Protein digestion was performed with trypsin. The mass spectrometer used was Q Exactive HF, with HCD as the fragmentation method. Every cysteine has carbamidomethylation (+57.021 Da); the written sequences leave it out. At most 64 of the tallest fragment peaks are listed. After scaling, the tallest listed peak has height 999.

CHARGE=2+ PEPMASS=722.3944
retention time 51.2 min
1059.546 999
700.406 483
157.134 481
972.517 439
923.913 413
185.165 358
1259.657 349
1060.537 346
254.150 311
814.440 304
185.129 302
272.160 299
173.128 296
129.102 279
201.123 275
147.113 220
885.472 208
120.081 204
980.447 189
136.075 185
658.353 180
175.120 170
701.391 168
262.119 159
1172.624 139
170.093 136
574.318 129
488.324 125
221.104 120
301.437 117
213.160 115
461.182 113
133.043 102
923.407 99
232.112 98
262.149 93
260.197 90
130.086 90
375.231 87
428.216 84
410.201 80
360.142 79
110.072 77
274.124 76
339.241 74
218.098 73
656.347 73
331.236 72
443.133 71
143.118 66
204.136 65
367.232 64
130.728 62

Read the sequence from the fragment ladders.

Since the precursor at m/z 722.3944 has charge 2+, its neutral mass is 1442.774 Da.

y series from the C-terminal end, starting value H2O + H+ (19.018):
y1 175.120: +156.102 = R
y2 262.149: +87.029 = S
y3 375.231: +113.082 = L/I
y4 488.324: +113.093 = L/I
y6 700.406: +212.082 = possibly D + P
y7 814.440: +114.034 = N
y8 885.472: +71.032 = A
y9 972.517: +87.045 = S
y10 1059.546: +87.029 = S
y11 1172.624: +113.078 = L/I
y12 1259.657: +87.033 = S
Last y -> MH+ (whole peptide): 184.12 = possibly A + L/I

b series, N-terminal residue first, counted from a proton (1.007):
b2 185.129: +184.122 = possibly A + L/I
b3 272.160: +87.031 = S

Together the steps give [gap 184.122]SLSSAN[gap 212.082]LLSR, with each open stretch written as its mass. Read L as L or I.

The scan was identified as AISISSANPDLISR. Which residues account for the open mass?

Gap 184.122 -> AI (184.121)
Gap 212.082 -> PD (212.080)
Total: 1442.773 Da calculated, 1442.774 Da from the precursor.

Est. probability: 99%
What each peak is:
a2: 157.134
internal-IS-CO: 173.128
y1: 175.120
b2: 185.129
internal-IS: 201.123
b3-H2O: 254.150
y2: 262.149
b3: 272.160
b4-H2O: 367.232
y3: 375.231
y4: 488.324
y6: 700.406
y7: 814.440
y8: 885.472
y9: 972.517
y10: 1059.546
y11: 1172.624
y12: 1259.657